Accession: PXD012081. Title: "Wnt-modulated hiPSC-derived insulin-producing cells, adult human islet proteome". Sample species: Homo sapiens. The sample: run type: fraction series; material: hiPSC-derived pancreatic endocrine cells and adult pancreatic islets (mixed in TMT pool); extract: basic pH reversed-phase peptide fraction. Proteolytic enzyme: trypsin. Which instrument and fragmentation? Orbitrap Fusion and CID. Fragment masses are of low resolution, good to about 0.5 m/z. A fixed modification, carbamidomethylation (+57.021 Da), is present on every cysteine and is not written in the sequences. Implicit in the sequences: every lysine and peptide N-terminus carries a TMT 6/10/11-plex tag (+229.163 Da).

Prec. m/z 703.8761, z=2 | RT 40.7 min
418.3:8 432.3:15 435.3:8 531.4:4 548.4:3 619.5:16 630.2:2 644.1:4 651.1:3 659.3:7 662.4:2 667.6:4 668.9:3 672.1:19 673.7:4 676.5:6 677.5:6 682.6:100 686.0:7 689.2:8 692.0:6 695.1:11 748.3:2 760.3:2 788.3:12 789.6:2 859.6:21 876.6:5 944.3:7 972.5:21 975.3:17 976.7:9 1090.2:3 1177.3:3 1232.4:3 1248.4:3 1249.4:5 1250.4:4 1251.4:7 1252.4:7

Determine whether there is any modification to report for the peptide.
No.

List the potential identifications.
{"SDVQEAIPYR": "99%"}

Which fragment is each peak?
y3-17 418.3, b2 432.3, y3 435.3, y4 548.4, y5 619.5, b4 659.3, parent-18^2 695.1, b5 788.3, b6 859.6, y7 876.6, b7 972.5, y8 975.3

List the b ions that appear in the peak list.
b2, b4, b5, b6 and b7.